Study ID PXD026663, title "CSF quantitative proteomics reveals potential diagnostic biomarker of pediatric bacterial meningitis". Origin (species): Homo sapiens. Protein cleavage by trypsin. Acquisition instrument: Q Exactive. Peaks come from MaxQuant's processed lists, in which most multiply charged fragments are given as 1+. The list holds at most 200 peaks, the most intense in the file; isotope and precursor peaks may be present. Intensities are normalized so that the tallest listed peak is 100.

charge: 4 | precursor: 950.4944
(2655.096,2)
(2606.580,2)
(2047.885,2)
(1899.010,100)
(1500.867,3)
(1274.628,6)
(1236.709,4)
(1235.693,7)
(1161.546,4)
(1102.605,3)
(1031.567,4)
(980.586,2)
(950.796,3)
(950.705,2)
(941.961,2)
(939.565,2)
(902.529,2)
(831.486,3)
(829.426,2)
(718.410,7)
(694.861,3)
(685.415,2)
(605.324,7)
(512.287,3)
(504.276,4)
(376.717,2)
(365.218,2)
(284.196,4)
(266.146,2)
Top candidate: AVLLQALDRPASPPAPSGSQQGPEEEAAEALLTETVR
Reliability: 0.90
Molecular formula: C163H268N46O58
Precursor error: +1.3 ppm
Explained intensity: 25%
Cleavages seen: 12 of 36
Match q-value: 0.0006
Source protein: Neurosecretory protein VGF (VGF, O15240)
Species: Homo sapiens
Stretches of unproven order: A1-L3, L4-R9, P10-S12, P13-A15, P16-G22, P23-A27, E34-R37
Assignments: 605.324 y(5) | 1235.693 b(12) | 718.410 y(6) | 284.196 b(3) | 1031.567 y(9) | 504.276 y(4) | 1102.605 y(10) | 831.486 y(7) | 1500.867 b(15) | 902.529 y(8) | 980.586 b(9) | 829.426 y(15) 2+